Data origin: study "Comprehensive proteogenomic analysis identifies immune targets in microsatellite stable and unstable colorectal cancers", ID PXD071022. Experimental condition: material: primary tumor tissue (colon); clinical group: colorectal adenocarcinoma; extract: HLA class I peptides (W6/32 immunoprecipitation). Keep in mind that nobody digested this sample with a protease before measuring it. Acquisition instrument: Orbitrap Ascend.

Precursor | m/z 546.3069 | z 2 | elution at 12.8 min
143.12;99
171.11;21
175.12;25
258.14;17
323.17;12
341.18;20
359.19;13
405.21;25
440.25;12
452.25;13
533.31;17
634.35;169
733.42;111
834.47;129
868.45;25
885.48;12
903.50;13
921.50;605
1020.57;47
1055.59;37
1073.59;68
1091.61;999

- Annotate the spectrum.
  175.12 -> y1, 405.21 -> y3, 533.31 -> y4, 634.35 -> y5, 733.42 -> y6, 834.47 -> y7, 921.50 -> y8, 1020.57 -> y9, 171.11 -> b2, 258.14 -> b3, 359.19 -> b4, 903.50 -> y8-H2O, 452.25 -> y8-H2O^2, 341.18 -> b4-H2O, 440.25 -> b5-H2O, 143.12 -> a2, 1091.61 -> prec

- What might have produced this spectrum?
  AVSTVTKTER (prob. 0.99)

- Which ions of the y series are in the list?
  y1, y3, y4, y5, y6, y7, y8 and y9.